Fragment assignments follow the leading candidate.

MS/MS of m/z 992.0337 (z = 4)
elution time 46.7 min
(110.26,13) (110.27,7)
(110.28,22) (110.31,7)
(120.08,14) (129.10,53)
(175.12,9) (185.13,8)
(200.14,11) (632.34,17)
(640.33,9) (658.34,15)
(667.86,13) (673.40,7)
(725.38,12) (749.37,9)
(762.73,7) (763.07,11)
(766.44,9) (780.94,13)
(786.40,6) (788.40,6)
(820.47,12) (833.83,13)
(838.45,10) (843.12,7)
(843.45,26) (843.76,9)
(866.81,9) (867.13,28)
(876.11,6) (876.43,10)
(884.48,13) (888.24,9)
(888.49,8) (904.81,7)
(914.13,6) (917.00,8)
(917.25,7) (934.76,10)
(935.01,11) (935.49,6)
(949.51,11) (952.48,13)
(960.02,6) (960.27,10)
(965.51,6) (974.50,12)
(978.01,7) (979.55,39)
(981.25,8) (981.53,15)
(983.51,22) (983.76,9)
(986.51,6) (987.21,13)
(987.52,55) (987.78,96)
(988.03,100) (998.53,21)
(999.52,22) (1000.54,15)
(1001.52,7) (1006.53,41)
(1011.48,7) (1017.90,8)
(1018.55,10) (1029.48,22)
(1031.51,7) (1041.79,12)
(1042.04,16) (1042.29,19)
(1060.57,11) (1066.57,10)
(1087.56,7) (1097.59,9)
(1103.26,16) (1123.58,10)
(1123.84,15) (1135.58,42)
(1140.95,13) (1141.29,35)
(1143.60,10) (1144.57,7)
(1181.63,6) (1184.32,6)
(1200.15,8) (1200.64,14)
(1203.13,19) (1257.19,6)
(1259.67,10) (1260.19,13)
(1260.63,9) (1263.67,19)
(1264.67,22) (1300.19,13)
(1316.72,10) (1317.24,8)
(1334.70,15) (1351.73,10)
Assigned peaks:
mz,ion
988.03,p-NH3^4+ iso1
987.78,p-NH3^4+
987.52,p-H2O^4+
1135.58,y10
1006.53,y9
979.55,y26^3+
1141.29,y30^3+ iso1
1029.48,b9
1264.67,y11 iso1
1263.67,y11
1203.13,b21^2+
632.34,y11^2+
1103.26,y29^3+
658.34,b6
1334.70,y12
120.08,F immonium
987.21,b26^3+
1140.95,y30^3+
667.86,y12^2+
952.48,b17-NH3^2+
780.94,y14^2+
820.47,y7
949.51,y8
1060.57,y28^3+
1351.73,b24^2+
838.45,y15^2+
1259.67,b22^2+
640.33,b6-H2O
175.12,y1
1017.90,y27^3+
1011.48,b9-H2O
673.40,y6
786.40,b7
Likeliest peptide: ETADKLQQDPLTLPVRDQLQDLLAKEGEFNASLLR (90%)
Calculated mass: 3964.0906 Da; Mass error: +3.8 ppm; Backbone bonds with an ion: 16 of 34; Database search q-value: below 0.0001; From protein: Transcription antitermination protein NusB (nusB, B2UNF0); Protein positions: 70-104; Species: Akkermansia muciniphila; Observed mass: 3964.106 Da; Order not fixed by the main ion series: E1-K5, P10-Q20, N30-L34

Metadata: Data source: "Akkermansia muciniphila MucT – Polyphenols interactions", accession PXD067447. The specimen is from Akkermansia muciniphila ATCC BAA-835. The digesting enzyme was trypsin. Acquisition: HCD on Orbitrap Exploris 480.